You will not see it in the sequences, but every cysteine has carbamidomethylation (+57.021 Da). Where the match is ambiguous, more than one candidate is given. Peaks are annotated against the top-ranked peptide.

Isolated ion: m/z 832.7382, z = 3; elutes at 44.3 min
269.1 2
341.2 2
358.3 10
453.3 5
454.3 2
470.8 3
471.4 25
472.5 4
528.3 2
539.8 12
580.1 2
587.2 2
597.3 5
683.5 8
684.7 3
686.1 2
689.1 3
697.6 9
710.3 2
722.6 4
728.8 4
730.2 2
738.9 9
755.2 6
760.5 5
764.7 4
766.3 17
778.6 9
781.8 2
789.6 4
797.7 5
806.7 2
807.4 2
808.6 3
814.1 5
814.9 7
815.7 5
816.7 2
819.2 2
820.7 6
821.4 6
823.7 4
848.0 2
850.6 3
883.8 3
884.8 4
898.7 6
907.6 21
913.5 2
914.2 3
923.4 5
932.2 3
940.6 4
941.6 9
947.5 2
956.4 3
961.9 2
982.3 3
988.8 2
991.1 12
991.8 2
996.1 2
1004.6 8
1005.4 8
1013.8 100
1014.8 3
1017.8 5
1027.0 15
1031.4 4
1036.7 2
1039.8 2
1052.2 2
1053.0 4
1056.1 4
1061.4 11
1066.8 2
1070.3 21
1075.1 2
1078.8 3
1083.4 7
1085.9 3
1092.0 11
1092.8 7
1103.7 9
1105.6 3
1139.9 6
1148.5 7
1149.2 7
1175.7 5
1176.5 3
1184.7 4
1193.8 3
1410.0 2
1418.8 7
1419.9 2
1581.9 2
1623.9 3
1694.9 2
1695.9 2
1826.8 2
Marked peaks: 358.3 is y3 | 471.4 is y4 | 472.5 is y4 isotope | 539.8 is y10++ | 597.3 is y11++ | 683.5 is y6 | 684.7 is y6 isotope | 697.6 is y13++ | 755.2 is y14++ | 766.3 is y21+++ | 778.6 is b14++ | 850.6 is b16++ | 907.6 is b17++ | 940.6 is y17++ | 941.6 is y9 | 991.1 is y18++ | 1013.8 is b19++ | 1027.0 is y19++ | 1061.4 is b20-H2O++ | 1070.3 is b20++ | 1078.8 is y10 | 1092.0 is y20++ | 1103.7 is b10 | 1193.8 is y11 | 1418.8 is b13 | 1419.9 is b13 isotope
Leading candidate: SLLMATNKEDSLDHGSNPDLPNK
Match confidence: firm, 99%
Lower-ranked matches: nothing close
Mods: none
Formula: C104H170N30O39S
Mass error: -1.4 ppm
Backbone bonds with an ion: 14 of 22
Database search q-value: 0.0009
Protein: Twinfilin-1 (TWF1, P53250)
Precursor neutral mass: 2495.193 Da

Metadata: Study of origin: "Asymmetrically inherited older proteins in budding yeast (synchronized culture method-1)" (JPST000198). The sample under study is from Saccharomyces cerevisiae. Recorded for this sample: material: daughter cells; treatment: alpha-factor synchronization; time: one cell cycle after G1 release; fraction: fraction 5. The protein sample was treated with trypsin for digestion. Spectra were acquired on LTQ Orbitrap. Low-resolution MS/MS; allow 0.5 m/z on fragment masses.